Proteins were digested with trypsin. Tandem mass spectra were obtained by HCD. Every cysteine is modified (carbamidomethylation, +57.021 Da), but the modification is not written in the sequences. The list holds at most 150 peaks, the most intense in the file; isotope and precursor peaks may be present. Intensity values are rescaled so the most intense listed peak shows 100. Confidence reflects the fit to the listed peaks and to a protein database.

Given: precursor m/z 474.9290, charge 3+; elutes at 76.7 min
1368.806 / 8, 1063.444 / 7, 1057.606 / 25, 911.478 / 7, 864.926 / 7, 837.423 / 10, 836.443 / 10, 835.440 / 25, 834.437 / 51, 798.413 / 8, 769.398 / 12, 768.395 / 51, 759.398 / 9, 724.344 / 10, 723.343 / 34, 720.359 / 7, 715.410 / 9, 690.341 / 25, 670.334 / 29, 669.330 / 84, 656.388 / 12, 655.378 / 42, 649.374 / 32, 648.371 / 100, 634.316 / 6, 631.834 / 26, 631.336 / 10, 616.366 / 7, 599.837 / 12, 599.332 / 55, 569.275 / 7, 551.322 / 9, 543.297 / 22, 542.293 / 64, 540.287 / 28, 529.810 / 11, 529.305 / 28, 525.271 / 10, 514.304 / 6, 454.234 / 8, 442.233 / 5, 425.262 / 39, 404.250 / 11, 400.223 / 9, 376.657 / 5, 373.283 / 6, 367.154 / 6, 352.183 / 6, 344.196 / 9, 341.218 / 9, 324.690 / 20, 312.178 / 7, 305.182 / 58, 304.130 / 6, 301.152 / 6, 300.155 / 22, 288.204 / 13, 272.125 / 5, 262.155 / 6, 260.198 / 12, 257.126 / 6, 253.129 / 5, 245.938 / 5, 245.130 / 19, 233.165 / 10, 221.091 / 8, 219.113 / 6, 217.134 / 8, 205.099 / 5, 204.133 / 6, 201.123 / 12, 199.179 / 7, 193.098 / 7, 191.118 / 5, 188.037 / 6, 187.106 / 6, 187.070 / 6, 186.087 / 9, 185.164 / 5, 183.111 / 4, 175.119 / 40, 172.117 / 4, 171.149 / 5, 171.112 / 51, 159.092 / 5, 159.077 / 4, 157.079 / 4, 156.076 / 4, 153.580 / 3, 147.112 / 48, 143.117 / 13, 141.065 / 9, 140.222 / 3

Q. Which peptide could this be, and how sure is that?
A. KGDVAAIVEDLHR - very high, 99%

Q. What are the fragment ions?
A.
* 669.330 = y5
* 542.293 = b6
* 768.395 = y6
* 655.378 = b7
* 175.119 = y1
* 425.262 = y3
* 670.334 = y5 M+1
* 540.287 = y4
* 543.297 = b6 M+1
* 769.398 = y6 M+1
* 525.271 = b6-NH3
* 400.223 = b4
* 454.234 = b5-NH3
* 312.178 = y2
* 301.152 = b3
* 272.125 = GDV internal

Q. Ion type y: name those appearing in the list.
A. y1, y2, y3, y4, y5 and y6.

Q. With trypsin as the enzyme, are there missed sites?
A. 1, on the C-terminal side of K1.